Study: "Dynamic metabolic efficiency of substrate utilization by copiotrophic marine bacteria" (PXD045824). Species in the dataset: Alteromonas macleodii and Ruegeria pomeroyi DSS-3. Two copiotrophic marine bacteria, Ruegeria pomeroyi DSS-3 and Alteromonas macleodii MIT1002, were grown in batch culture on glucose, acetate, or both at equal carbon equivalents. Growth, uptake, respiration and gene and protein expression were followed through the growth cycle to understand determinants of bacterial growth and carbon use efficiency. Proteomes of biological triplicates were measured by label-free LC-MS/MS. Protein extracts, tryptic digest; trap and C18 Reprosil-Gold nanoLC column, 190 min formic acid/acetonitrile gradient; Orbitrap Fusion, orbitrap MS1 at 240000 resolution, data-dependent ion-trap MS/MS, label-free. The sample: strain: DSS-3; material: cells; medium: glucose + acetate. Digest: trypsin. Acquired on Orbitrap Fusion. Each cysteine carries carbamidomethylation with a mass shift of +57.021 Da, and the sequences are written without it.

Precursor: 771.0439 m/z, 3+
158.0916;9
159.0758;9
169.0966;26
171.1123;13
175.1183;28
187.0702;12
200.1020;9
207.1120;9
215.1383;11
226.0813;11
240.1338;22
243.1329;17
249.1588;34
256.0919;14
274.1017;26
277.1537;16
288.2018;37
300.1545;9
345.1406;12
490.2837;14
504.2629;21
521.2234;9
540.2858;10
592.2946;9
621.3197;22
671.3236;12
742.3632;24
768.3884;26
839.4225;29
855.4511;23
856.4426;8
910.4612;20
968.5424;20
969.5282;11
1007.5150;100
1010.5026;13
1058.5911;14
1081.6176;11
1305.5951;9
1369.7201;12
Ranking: {"YLEDVAEGLENAPAAFMAMLR": "99%"}
Modifications: none; Chemical formula: C102H159N25O32S2; Calculated monoisotopic mass: 2310.1024 Da; Precursor error: +3.2 ppm; Backbone bonds with an ion: 10 of 20; Taxon: Ruegeria pomeroyi; Measured neutral mass: 2310.110 Da; Residues whose order the peaks leave open: Y1-L2, E3-D4, V5-A12, A18-M19
Peak assignments:
y1 +R	175.1183
y2 +L	288.2018
y4 +AM	490.2837
y5 +M	621.3197
y6 +F	768.3884
y7 +A	839.4225
y8 +A	910.4612
y9 +P	1007.5150
y9++	504.2629
b2 +YL	277.1537
b4 +ED	521.2234
y1-NH3	158.0916
a2	249.1588
int AP	169.0966
int VA	171.1123
int EG	187.0702
int LE-CO	215.1383
int APA	240.1338
int LE	243.1329
int VAE	300.1545
Probable second peptide in the scan: ASDAQLEEVTDALLLAMHDLR [z=3] - b2 159.0758, b3 274.1017, b4 345.1406, y4 540.2858, y5 671.3236, y6 742.3632, y7 855.4511, y9 1081.6176